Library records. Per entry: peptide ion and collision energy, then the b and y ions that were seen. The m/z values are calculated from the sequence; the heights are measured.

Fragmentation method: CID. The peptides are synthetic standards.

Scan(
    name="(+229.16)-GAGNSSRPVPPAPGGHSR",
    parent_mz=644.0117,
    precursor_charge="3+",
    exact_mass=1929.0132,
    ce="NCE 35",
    productMz=np.array([262.151, 287.192, 305.656, 341.175, 358.229, 389.701, 399.210, 415.250, 430.233, 438.228, 456.231, 478.759, 513.253, 528.293, 529.293, 536.288, 576.820, 610.306, 614.339, 616.325, 625.346, 657.855, 660.865, 681.343, 701.371, 703.357, 709.391, 737.902, 758.392, 766.413, 778.395, 786.903, 822.422, 834.942, 859.458, 875.448, 878.458, 1055.579, 1071.569, 1320.722]),
    rel=np.array([3, 5, 8, 1, 6, 3, 3, 9, 100, 49, 6, 3, 5, 40, 17, 1, 10, 21, 7, 24, 18, 2, 55, 5, 8, 18, 2, 8, 2, 40, 18, 11, 9, 23, 7, 70, 41, 9, 60, 1]),
    ion=["y2", "b1", "y6(2+)", "y7(2+)", "b2", "y8(2+)", "y3", "b3", "b7(2+)", "y9(2+)", "y4", "b8(2+)", "y5", "b9(2+)", "b4", "y11(2+)", "b10(2+)", "y6", "y12(2+)", "b5", "b11(2+)", "y13(2+)", "b12(2+)", "y7", "y14(2+)", "b6", "b13(2+)", "b14(2+)", "y15(2+)", "b15(2+)", "y8", "y16(2+)", "y17(2+)", "b16(2+)", "b7", "y9", "b17(2+)", "b9", "y11", "b12"]
)

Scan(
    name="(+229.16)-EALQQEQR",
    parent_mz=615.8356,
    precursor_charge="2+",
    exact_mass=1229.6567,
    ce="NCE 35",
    productMz=np.array([175.119, 280.643, 303.178, 344.672, 359.213, 430.250, 432.220, 543.334, 560.279, 671.393, 688.337, 799.451, 801.421, 872.458, 928.494, 1056.552]),
    rel=np.array([3, 2, 57, 1, 23, 18, 4, 34, 12, 34, 10, 31, 10, 40, 100, 21]),
    ion=["y1", "y4(2+)", "y2", "y5(2+)", "b1", "b2", "y3", "b3", "y4", "b4", "y5", "b5", "y6", "y7", "b6", "b7"]
)

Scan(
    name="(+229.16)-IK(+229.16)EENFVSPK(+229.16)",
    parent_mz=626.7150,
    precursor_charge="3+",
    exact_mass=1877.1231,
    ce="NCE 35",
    productMz=np.array([237.168, 280.684, 343.254, 350.760, 376.276, 403.752, 415.281, 473.328, 479.802, 536.824, 560.361, 610.358, 659.892, 703.408, 751.935, 768.445, 806.497, 829.555, 920.540, 958.597, 1049.583, 1072.640, 1219.709, 1318.777, 1405.809]),
    rel=np.array([3, 2, 4, 5, 24, 1, 19, 58, 31, 35, 61, 100, 88, 34, 1, 12, 9, 1, 9, 1, 3, 2, 2, 3, 2]),
    ion=["y2(2+)", "y3(2+)", "b1", "b2(2+)", "y1", "y5(2+)", "b3(2+)", "y2", "b4(2+)", "b5(2+)", "y3", "b6(2+)", "b7(2+)", "b8(2+)", "b9(2+)", "y9(2+)", "y5", "b3", "y6", "b4", "y7", "b5", "b6", "b7", "b8"]
)

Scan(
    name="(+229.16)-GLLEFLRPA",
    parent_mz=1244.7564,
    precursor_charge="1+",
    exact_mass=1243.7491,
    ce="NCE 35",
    productMz=np.array([400.276, 456.293, 513.360, 603.361, 642.402, 732.404, 789.471, 845.488, 902.555, 958.572, 1058.656, 1155.709]),
    rel=np.array([11, 1, 20, 34, 65, 3, 72, 4, 65, 4, 100, 11]),
    ion=["b2", "y4", "b3", "y5", "b4", "y6", "b5", "y7", "b6", "y8", "b7", "b8"]
)

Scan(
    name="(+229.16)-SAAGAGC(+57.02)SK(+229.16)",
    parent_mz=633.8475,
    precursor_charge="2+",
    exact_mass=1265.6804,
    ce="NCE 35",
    productMz=np.array([317.202, 376.276, 388.239, 404.713, 459.276, 463.308, 475.750, 516.298, 587.335, 623.338, 644.357, 680.360, 751.397, 804.387, 808.418, 879.456, 891.419, 950.493]),
    rel=np.array([37, 48, 63, 2, 66, 31, 4, 29, 56, 24, 16, 72, 20, 19, 100, 75, 25, 54]),
    ion=["b1", "y1", "b2", "y6(2+)", "b3", "y2", "y8(2+)", "b4", "b5", "y3", "b6", "y4", "y5", "b7", "y6", "y7", "b8", "y8"]
)

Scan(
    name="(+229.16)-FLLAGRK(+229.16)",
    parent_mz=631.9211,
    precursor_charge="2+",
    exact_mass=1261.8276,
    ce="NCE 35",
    productMz=np.array([330.721, 376.276, 377.239, 387.263, 444.287, 490.323, 532.377, 589.398, 603.407, 660.435, 674.444, 731.465, 773.519, 886.604, 887.566]),
    rel=np.array([2, 42, 10, 2, 12, 14, 10, 32, 100, 10, 7, 6, 9, 14, 19]),
    ion=["y4(2+)", "y1", "b1", "y5(2+)", "b6(2+)", "b2", "y2", "y3", "b3", "y4", "b4", "b5", "y5", "y6", "b6"]
)

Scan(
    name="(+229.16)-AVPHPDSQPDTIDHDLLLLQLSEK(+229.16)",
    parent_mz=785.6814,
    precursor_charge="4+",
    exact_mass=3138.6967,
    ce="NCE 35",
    productMz=np.array([376.276, 423.737, 467.253, 473.792, 505.318, 531.282, 580.623, 592.350, 618.966, 634.387, 637.322, 656.660, 687.846, 694.355, 705.434, 732.050, 736.409, 744.388, 769.744, 801.902, 803.762, 812.430, 833.493, 836.113, 846.467, 850.125, 870.431, 879.136, 881.799, 883.517, 922.150, 927.945, 946.577, 947.173, 984.487, 1040.080, 1041.029, 1059.661, 1061.558, 1097.571, 1154.113, 1218.142]),
    rel=np.array([11, 2, 1, 2, 14, 3, 1, 41, 9, 6, 2, 22, 2, 62, 20, 71, 1, 3, 33, 3, 3, 100, 12, 2, 2, 43, 2, 17, 1, 1, 14, 3, 8, 3, 2, 2, 4, 5, 1, 9, 4, 3]),
    ion=["y1", "b6(2+)", "b7(2+)", "y6(2+)", "y2", "b8(2+)", "b14(3+)", "y3", "b15(3+)", "b4", "b10(2+)", "b16(3+)", "b11(2+)", "b17(3+)", "y4", "b18(3+)", "y17(3+)", "b12(2+)", "b19(3+)", "b13(2+)", "y19(3+)", "b20(3+)", "y5", "y20(3+)", "b6", "b21(3+)", "b14(2+)", "b22(3+)", "y21(3+)", "y13(2+)", "b23(3+)", "b15(2+)", "y6", "y23(3+)", "b16(2+)", "y16(2+)", "b17(2+)", "y7", "b8", "b18(2+)", "b19(2+)", "b20(2+)"]
)

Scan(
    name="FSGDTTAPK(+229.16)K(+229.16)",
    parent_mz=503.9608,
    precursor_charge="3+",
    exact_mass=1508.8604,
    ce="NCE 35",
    productMz=np.array([235.108, 367.270, 376.276, 407.156, 415.797, 451.315, 552.363, 567.803, 609.251, 638.387, 680.289, 681.903]),
    rel=np.array([6, 1, 3, 7, 100, 22, 24, 1, 7, 46, 9, 12]),
    ion=["b2", "y2(2+)", "y1", "b4", "y3(2+)", "y4(2+)", "y6(2+)", "b9(2+)", "b6", "y8(2+)", "b7", "y9(2+)"]
)

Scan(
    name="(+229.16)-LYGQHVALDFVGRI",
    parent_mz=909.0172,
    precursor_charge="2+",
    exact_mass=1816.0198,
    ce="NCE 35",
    productMz=np.array([343.254, 345.224, 444.293, 499.785, 506.318, 556.327, 563.339, 591.361, 613.840, 627.851, 656.362, 687.374, 691.398, 706.388, 736.909, 737.894, 765.419, 819.472, 828.457, 843.470, 890.509, 927.525, 989.578, 998.562, 1111.646, 1126.637, 1226.673, 1254.695, 1311.717, 1373.741, 1472.810, 1474.780]),
    rel=np.array([10, 2, 3, 5, 8, 4, 5, 41, 12, 2, 1, 5, 14, 11, 17, 14, 3, 9, 23, 100, 29, 13, 9, 7, 7, 13, 41, 3, 10, 2, 3, 13]),
    ion=["b1", "y3", "y4", "b7(2+)", "b2", "b8(2+)", "b3", "y5", "b9(2+)", "y11(2+)", "y12(2+)", "b10(2+)", "b4", "y6", "b11(2+)", "y13(2+)", "b12(2+)", "y7", "b5", "b13(2+)", "y8", "b6", "y9", "b7", "b8", "y10", "b9", "y11", "y12", "b10", "b11", "y13"]
)

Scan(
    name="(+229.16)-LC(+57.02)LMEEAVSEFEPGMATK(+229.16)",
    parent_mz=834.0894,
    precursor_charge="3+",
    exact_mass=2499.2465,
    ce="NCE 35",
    productMz=np.array([343.254, 368.715, 376.276, 417.241, 477.323, 481.763, 503.285, 548.361, 555.297, 616.369, 619.818, 663.334, 679.401, 712.868, 736.422, 747.409, 748.387, 812.908, 876.452, 877.429, 942.950, 962.518, 999.492, 1005.495, 1076.532, 1079.507, 1109.586, 1175.600, 1238.629, 1262.632, 1325.661, 1391.675, 1538.743, 1667.786]),
    rel=np.array([3, 2, 59, 100, 76, 6, 22, 75, 10, 6, 5, 19, 44, 5, 24, 22, 11, 98, 10, 13, 8, 43, 10, 17, 25, 5, 19, 90, 5, 11, 6, 16, 6, 37]),
    ion=["b1", "y5(2+)", "y1", "y6(2+)", "y2", "y7(2+)", "b2", "y3", "y8(2+)", "b3", "y9(2+)", "y10(2+)", "y4", "y11(2+)", "y5", "b4", "y12(2+)", "y13(2+)", "b5", "y14(2+)", "y15(2+)", "y7", "y16(2+)", "b6", "b7", "y17(2+)", "y8", "b8", "y9", "b9", "y10", "b10", "b11", "b12"]
)